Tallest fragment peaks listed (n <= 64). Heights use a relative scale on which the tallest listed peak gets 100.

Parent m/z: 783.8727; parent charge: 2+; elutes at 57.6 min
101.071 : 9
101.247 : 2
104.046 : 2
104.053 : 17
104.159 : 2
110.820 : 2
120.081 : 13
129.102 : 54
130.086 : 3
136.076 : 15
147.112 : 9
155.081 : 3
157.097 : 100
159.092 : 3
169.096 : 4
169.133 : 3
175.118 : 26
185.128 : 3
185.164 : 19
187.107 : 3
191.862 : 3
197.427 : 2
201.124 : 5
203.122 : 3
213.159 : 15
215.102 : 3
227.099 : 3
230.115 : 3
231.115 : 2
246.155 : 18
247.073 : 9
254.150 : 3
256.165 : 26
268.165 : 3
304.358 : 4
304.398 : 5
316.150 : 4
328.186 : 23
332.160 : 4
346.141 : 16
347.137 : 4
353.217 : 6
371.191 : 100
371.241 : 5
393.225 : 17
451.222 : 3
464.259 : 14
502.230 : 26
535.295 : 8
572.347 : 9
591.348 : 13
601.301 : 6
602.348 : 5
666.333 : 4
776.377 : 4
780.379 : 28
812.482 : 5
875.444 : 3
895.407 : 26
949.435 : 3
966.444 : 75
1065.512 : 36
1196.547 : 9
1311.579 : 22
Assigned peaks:
175.118 y1
246.155 y2
393.225 y3
464.259 y4
535.295 y5
666.333 y6
780.379 y7
895.407 y8
966.444 y9
1065.512 y10
1196.547 y11
1311.579 y12
157.097 b1
256.165 b2
371.191 b3
502.230 b4
601.301 b5
129.102 a1
187.107 int. VD-CO
203.122 int. MV-CO
215.102 int. VD
231.115 int. MV
247.073 int. DM
346.141 int. VDM
104.053 imm M
120.081 imm F
Assignment: [Carbamyl]-LVDMVADNMAAFAR
Assignment confidence: 90%
Calculated monoisotopic mass: 1565.7330 Da
Mass error: -1.4 ppm
Cleavages seen: 13 of 13
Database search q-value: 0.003
Neutral mass: 1565.731 Da

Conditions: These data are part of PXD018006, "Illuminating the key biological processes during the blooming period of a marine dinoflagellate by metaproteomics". Material from Prorocentrum donghaiense was analysed. Experimental condition: material: cells (field phytoplankton); setting: coastal sea, dinoflagellate bloom area; extract: tryptic peptides, high-pH reversed-phase fraction. Digestion enzyme: trypsin. Measured on Q Exactive HF (HCD).